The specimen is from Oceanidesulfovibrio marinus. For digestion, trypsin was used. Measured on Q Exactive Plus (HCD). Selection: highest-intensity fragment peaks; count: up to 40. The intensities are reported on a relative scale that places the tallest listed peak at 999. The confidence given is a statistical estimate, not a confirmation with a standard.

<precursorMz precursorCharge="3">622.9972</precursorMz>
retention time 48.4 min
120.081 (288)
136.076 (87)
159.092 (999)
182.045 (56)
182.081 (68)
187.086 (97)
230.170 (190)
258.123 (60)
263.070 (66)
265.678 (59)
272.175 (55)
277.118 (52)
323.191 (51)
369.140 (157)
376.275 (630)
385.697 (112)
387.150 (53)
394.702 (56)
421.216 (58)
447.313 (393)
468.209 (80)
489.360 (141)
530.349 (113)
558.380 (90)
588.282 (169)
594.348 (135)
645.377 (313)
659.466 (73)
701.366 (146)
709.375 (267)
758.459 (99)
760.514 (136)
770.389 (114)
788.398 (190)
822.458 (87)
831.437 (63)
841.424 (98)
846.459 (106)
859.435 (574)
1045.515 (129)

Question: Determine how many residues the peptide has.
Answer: It contains 12 residues.

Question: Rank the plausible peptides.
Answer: (tmt)-DNELSAWLDM(ox)AK(tmt) (99%)

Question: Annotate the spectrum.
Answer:
- 159.092: W immonium
- 230.170: tag ion
- 258.123: internal-AW
- 263.070: internal-DM(ox)
- 376.275: y1
- 447.313: y2
- 530.349: y3-CH4SO
- 588.282: b3
- 594.348: y3
- 645.377: y4-CH4SO
- 701.366: b4
- 709.375: y4
- 758.459: y5-CH4SO
- 770.389: b5-H2O
- 788.398: b5
- 822.458: y5
- 831.437: a6
- 841.424: b6-H2O
- 859.435: b6
- 1045.515: b7

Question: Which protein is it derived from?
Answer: Diguanylate phosphodiesterase (DQK91_01710, A0A6P1ZLJ6), residues 392 to 403.

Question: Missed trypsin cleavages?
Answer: No, none.

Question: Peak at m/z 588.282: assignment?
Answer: mz=588.282; ion=b3; description=the first 3 residues (DNE), charge 1+